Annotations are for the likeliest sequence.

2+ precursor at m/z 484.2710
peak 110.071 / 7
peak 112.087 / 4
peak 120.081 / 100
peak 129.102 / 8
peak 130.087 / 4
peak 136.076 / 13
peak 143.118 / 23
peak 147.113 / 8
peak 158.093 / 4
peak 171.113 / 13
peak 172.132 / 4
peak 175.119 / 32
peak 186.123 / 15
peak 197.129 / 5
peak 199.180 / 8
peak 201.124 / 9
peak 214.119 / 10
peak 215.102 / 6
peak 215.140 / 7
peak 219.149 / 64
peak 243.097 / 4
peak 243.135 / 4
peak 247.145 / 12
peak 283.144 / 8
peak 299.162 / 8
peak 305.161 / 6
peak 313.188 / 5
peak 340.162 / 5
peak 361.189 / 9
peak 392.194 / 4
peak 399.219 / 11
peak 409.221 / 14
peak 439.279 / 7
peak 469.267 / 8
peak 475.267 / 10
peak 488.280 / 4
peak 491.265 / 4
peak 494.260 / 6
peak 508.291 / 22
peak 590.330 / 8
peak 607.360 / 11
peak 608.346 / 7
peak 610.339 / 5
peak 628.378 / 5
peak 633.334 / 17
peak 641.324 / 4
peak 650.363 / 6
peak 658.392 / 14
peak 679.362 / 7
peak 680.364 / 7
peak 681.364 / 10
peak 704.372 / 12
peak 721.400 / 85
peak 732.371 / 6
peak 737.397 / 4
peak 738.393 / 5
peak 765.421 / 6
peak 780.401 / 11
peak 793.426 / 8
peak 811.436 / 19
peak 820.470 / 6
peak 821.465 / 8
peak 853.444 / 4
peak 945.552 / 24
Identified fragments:
175.119 y1
409.221 y3
508.291 y4
607.360 y5
721.400 y6
820.470 y7
247.145 b2
361.189 b3
793.426 b7
158.093 y1-NH3
305.161 y2-NH3
392.194 y3-NH3
491.265 y4-NH3
590.330 y5-NH3
704.372 y6-NH3
219.149 a2
475.267 prec-H2O 2+
186.123 VN-CO internal
214.119 VN internal
313.188 VNV internal
112.087 imm. R-NH3
120.081 imm. F
Putative IDs: {"FVNVVSFR": "confident, 99%"}
Modifications: none; Chemical formula: C46H70N12O11; Precursor mass error: -1.3 ppm; Explained intensity: 56%; Bond coverage: 6 of 7; Observed mass: 966.527 Da; Residues the ladder does not order: S6-F7

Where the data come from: Sample origin: Drosophila melanogaster. Sample conditions: strain: Schneider 2 (S2) cells; material: cultured cells; medium: Sf-900II serum-free medium. Protein digestion was performed with trypsin.